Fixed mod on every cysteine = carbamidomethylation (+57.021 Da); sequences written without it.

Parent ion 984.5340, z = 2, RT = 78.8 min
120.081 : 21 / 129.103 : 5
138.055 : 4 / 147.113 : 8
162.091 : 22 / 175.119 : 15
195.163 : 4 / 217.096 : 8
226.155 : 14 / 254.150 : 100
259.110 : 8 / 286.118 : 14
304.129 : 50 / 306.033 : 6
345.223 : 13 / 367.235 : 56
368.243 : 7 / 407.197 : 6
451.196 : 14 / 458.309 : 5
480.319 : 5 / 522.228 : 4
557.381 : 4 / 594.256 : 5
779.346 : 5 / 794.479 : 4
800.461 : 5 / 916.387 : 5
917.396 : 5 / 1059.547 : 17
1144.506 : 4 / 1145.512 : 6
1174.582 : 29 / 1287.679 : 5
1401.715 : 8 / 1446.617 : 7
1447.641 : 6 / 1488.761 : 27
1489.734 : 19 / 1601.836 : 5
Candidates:
  [+26.0157]-LNIISNLDCVNEVIGIR	0.85
Mods: an acetaldehyde adduct on the N-terminus | Monoisotopic mass: 1967.0510 Da | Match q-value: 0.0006 | Observed mass: 1967.053 Da
Labelled peaks:
120.081 : 21 (?) / 129.103 : 5 (?)
138.055 : 4 (?) / 147.113 : 8 (?)
162.091 : 22 (?) / 175.119 : 15 (y1+)
195.163 : 4 (?) / 217.096 : 8 (?)
226.155 : 14 (a2+) / 254.150 : 100 (b2+)
259.110 : 8 (?) / 286.118 : 14 (?)
304.129 : 50 (?) / 306.033 : 6 (?)
345.223 : 13 (y3+) / 367.235 : 56 (b3+)
368.243 : 7 (?) / 407.197 : 6 (?)
451.196 : 14 (?) / 458.309 : 5 (y4+)
480.319 : 5 (b4+) / 522.228 : 4 (?)
557.381 : 4 (y5+) / 594.256 : 5 (?)
779.346 : 5 (?) / 794.479 : 4 (b7+)
800.461 : 5 (y7+) / 916.387 : 5 (?)
917.396 : 5 (?) / 1059.547 : 17 (?)
1144.506 : 4 (?) / 1145.512 : 6 (?)
1174.582 : 29 (y10+) / 1287.679 : 5 (y11+)
1401.715 : 8 (y12+) / 1446.617 : 7 (?)
1447.641 : 6 (?) / 1488.761 : 27 (y13+)
1489.734 : 19 (?) / 1601.836 : 5 (y14+)

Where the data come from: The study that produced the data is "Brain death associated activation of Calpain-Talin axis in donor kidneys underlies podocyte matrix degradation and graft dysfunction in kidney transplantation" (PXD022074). Sample: Homo sapiens. Protease used: trypsin. The instrument was Q Exactive HF.